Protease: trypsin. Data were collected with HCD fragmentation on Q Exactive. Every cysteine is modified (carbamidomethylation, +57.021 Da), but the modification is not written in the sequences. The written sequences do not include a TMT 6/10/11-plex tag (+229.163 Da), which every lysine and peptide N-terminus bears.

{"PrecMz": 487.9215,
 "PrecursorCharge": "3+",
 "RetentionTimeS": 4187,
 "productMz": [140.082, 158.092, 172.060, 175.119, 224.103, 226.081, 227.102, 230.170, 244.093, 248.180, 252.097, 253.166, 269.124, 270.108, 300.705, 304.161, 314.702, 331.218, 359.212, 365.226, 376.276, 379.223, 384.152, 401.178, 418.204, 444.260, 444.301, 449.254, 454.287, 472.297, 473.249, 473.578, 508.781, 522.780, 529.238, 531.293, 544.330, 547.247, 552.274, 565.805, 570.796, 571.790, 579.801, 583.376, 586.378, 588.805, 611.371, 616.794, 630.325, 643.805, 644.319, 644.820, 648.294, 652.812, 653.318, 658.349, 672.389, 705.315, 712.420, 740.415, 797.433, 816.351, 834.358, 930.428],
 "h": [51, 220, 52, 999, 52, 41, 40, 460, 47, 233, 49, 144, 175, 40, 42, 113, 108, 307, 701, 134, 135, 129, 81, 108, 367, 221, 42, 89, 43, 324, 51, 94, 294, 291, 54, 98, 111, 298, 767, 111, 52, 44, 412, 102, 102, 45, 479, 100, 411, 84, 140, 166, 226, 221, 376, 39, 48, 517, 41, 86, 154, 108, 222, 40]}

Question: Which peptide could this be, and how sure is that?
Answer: ELREGTENER
Probability: 99%

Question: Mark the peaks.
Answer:
158.092  y1-NH3
175.119  y1
226.081  internal-EN-H2O
230.170  intact tag
244.093  internal-EN
304.161  y2
314.702  b3 2+
331.218  a1
359.212  b1
379.223  b4 2+
401.178  y3-NH3
418.204  y3
444.301  a2
449.254  b6-H2O 2+
454.287  b2-H2O
472.297  b2
522.780  b7 2+
529.238  y4-H2O
547.247  y4
552.274  y9 2+
570.796  b8-H2O 2+
579.801  b8 2+
611.371  b3-NH3
644.319  b9 2+
644.820  b9 2+ isotope
648.294  y5
705.315  y6
740.415  b4-NH3
797.433  b5-NH3
816.351  y7-H2O
834.358  y7

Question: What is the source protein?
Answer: Stromal interaction molecule 1 (STIM1, Q13586), residues 302 to 311.

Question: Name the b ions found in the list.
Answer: b1, b2, b3, b4, b7, b8 and b9.